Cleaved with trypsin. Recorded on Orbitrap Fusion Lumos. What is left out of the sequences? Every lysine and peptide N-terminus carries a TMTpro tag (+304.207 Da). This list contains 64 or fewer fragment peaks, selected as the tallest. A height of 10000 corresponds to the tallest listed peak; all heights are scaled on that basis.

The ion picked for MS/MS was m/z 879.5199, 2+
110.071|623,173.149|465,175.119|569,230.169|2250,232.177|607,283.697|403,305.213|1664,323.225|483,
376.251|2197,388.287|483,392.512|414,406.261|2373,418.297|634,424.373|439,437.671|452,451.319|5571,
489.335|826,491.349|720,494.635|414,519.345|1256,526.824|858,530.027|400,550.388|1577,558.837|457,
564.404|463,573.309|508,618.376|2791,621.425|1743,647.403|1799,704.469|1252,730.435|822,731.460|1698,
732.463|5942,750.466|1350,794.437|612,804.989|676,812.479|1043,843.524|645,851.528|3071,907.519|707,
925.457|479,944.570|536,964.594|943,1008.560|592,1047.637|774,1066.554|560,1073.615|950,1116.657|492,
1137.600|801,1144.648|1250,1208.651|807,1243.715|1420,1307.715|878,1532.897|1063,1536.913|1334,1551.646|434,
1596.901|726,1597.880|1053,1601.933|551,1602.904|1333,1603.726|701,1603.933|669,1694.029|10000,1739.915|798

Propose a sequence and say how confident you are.
1. TIQM[Oxidation]LTEAVK [99%]

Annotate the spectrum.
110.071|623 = ?,173.149|465 = ?,175.119|569 = ?,230.169|2250 = ?,232.177|607 = ?,283.697|403 = ?,305.213|1664 = whole tag,323.225|483 = ?,
376.251|2197 = ?,388.287|483 = ?,392.512|414 = ?,406.261|2373 = b1,418.297|634 = ?,424.373|439 = ?,437.671|452 = ?,451.319|5571 = y1,
489.335|826 = ?,491.349|720 = a2,494.635|414 = ?,519.345|1256 = b2,526.824|858 = ?,530.027|400 = ?,550.388|1577 = y2,558.837|457 = ?,
564.404|463 = ?,573.309|508 = ?,618.376|2791 = ?,621.425|1743 = y3,647.403|1799 = b3,704.469|1252 = ?,730.435|822 = b4-CH4SO,731.460|1698 = ?,
732.463|5942 = y4-H2O,750.466|1350 = y4,794.437|612 = b4,804.989|676 = ?,812.479|1043 = ?,843.524|645 = b5-CH4SO,851.528|3071 = ?,907.519|707 = b5,
925.457|479 = ?,944.570|536 = b6-CH4SO,964.594|943 = y6,1008.560|592 = ?,1047.637|774 = y7-CH4SO,1066.554|560 = ?,1073.615|950 = b7-CH4SO,1116.657|492 = ?,
1137.600|801 = ?,1144.648|1250 = b8-CH4SO,1208.651|807 = b8,1243.715|1420 = b9-CH4SO,1307.715|878 = b9,1532.897|1063 = ?,1536.913|1334 = ?,1551.646|434 = ?,
1596.901|726 = ?,1597.880|1053 = ?,1601.933|551 = ?,1602.904|1333 = ?,1603.726|701 = ?,1603.933|669 = ?,1694.029|10000 = ?,1739.915|798 = ?

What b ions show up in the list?
b1, b2, b3, b4, b5, b8 and b9.